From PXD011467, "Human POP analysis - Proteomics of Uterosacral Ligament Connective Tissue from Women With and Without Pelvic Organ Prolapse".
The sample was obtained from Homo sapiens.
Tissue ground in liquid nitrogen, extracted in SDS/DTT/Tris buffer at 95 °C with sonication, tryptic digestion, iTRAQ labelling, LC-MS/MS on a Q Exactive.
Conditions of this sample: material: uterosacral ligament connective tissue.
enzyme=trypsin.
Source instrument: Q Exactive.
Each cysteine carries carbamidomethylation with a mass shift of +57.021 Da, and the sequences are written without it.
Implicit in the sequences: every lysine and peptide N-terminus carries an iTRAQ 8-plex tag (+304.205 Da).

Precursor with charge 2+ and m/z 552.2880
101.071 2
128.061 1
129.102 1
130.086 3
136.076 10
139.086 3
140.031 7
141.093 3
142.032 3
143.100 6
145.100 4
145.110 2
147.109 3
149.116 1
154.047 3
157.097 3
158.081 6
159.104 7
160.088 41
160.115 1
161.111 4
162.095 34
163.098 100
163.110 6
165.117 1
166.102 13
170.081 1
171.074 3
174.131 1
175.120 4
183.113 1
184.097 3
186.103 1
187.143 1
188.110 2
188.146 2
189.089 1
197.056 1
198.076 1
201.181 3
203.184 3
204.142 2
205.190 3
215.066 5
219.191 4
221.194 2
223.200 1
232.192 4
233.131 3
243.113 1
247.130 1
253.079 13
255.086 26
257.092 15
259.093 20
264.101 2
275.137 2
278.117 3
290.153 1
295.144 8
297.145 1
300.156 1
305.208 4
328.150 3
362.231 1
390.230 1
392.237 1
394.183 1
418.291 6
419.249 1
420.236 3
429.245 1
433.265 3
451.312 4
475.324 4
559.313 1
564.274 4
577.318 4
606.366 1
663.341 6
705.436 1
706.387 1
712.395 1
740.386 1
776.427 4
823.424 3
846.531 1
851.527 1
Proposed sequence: no reliable match
Observed mass: 1102.561 Da